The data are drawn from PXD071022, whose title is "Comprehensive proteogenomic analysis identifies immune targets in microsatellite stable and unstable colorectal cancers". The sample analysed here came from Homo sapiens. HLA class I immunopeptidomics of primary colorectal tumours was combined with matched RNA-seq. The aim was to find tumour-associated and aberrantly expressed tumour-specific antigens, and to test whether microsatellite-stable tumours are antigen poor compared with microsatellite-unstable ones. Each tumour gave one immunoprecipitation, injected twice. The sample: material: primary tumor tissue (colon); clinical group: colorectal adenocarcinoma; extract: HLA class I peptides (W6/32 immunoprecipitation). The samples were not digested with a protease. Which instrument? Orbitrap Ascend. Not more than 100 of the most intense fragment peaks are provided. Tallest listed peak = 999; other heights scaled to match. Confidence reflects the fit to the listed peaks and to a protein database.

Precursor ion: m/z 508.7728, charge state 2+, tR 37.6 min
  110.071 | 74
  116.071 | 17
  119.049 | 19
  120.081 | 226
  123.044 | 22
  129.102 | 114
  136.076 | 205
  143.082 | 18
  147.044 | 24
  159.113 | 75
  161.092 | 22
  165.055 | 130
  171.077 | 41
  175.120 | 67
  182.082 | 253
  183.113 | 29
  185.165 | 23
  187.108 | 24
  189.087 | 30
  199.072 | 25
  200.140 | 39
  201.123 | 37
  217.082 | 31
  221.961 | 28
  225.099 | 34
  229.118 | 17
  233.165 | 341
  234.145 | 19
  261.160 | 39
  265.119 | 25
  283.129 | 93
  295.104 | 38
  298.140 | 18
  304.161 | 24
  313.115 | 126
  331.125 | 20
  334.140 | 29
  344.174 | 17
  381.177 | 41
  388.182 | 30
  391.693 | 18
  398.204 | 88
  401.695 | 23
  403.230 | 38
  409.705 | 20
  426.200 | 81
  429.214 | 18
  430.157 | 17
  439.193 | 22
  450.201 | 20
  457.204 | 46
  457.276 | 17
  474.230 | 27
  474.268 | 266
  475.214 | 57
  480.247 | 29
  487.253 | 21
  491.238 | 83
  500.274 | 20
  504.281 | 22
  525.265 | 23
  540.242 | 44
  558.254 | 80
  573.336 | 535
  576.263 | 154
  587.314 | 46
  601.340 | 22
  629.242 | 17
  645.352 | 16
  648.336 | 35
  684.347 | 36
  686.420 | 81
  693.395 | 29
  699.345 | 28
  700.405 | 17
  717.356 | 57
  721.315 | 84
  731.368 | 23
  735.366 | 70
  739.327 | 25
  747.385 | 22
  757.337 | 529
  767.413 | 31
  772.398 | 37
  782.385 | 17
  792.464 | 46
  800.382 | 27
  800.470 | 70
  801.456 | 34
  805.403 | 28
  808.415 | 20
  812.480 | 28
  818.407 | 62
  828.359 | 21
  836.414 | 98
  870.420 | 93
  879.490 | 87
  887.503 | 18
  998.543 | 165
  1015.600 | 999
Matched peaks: y5 573.336, y4 474.268, b3-H2O 313.115, y6 686.420, b4-H2O 426.200, y7 800.470, y1 175.120, y3 403.230, b2 217.082, a2 189.087, b2-H2O 199.072, y2 304.161, b5-H2O 525.265, b3 331.125, y8 887.503
Likeliest peptide: ESNIVAVER
Reliability: 0.99
Other possibilities: n/a
Chemical formula: C42H73N13O16
Calculated monoisotopic mass: 1015.5298 Da
Precursor mass error: +1.2 ppm
Measured neutral mass: 1015.531 Da
Probably mixed in: FIKDGSSTY/2 at m/z 509.25, with y1 182.082, b2 261.160, y2 283.129, b4 504.281, y6 629.242, b6 648.336, b7 735.366, y7 757.337, b8 836.414, y8 870.420